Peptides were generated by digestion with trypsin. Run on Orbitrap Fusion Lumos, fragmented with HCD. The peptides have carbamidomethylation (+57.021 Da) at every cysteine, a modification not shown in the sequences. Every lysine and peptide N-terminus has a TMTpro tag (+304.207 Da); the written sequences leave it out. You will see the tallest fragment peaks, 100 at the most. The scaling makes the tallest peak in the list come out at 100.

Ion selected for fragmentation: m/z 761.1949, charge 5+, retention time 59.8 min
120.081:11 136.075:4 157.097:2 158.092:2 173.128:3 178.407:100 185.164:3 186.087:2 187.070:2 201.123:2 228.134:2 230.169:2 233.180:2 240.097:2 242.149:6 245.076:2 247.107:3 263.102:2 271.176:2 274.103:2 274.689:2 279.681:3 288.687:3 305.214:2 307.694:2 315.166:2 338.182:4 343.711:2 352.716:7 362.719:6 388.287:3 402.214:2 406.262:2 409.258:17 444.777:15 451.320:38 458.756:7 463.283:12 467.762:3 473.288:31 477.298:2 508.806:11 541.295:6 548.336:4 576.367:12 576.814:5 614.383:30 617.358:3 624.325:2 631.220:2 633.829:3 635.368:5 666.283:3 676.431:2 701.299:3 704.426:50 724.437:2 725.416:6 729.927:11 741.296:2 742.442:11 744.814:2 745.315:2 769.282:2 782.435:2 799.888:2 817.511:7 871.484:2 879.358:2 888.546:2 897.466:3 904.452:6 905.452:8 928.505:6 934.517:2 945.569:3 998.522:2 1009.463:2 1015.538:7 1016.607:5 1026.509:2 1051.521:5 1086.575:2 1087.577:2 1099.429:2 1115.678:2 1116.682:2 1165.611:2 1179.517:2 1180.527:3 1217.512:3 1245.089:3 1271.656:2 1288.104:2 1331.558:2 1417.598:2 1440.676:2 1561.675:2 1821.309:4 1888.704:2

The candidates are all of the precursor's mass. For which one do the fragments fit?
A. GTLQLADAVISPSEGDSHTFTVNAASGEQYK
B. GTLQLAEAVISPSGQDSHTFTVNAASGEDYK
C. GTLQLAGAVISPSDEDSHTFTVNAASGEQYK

Choose C, GTLQLAGAVISPSDEDSHTFTVNAASGEQYK. In terms of matched b and y ions, the counts are 14 for A, 9 for B and 17 for C.

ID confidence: 98%
Peaks accounted for:
  704.426 b4
  451.320 y1
  614.383 y2
  463.283 b2
  576.367 b3
  742.442 y3
  120.081 immonium F
  1015.538 y6
  817.511 b5
  725.416 y3-NH3
  928.505 y5
  242.149 int(LAG)
  1016.607 b8
  136.075 immonium Y
  945.569 b7
  305.214 cleaved tag
  1087.577 y7 isotope
  228.134 int(GAV)
  871.484 y4
  888.546 b6
  1086.575 y7
  1116.682 b9 isotope
  307.694 y2 2+
  274.103 int(SGE)
  1271.656 y9
  1115.678 b9
  676.431 a4
  315.166 int(TVN)
  631.220 int(PSDEDS)